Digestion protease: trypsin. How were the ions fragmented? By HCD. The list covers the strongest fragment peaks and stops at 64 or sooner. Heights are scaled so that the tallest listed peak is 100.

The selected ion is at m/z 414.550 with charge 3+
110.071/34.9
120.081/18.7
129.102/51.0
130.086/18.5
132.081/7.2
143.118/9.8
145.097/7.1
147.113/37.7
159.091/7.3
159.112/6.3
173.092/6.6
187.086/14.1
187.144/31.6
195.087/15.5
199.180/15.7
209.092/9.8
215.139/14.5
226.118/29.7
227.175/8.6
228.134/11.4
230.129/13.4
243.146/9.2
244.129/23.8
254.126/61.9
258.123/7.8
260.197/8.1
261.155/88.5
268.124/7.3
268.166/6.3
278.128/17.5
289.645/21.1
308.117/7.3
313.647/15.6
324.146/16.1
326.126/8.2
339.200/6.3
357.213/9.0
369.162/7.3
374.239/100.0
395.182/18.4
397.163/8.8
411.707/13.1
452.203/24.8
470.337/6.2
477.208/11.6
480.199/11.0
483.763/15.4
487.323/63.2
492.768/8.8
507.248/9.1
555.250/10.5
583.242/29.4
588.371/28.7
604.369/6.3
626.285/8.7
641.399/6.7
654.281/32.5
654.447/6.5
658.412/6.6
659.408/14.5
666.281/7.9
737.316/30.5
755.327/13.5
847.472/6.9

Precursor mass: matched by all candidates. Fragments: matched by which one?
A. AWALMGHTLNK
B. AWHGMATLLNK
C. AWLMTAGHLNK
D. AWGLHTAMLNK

Option B.

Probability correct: 90%
Peak identities: 374.239: y3, 261.155: y2, 487.323: y4, 129.102: y1-H2O, 147.113: y1, 110.071: imm H, 654.281: b6, 187.144: int. TL-CO, 737.316: b7-H2O, 583.242: b5, 588.371: y5, 452.203: b4, 244.129: y2-NH3, 130.086: y1-NH3, 395.182: b3, 324.146: int. WH, 199.180: int. LL-CO, 195.087: int. HG, 483.763: y9-H2O²⁺, 215.139: int. TL, 659.408: y6, 755.327: b7, 230.129: a2, 228.134: int. LN, 555.250: a5, 243.146: y2-H2O, 357.213: y3-NH3, 397.163: int. HGMA, 492.768: y9²⁺, 626.285: a6, 227.175: int. LL, 326.126: int. HGM, 258.123: b2, 159.091: imm W, 369.162: b7-H2O²⁺, 145.097: int. AT-CO, 847.472: y8, 641.399: y6-H2O, 173.092: int. AT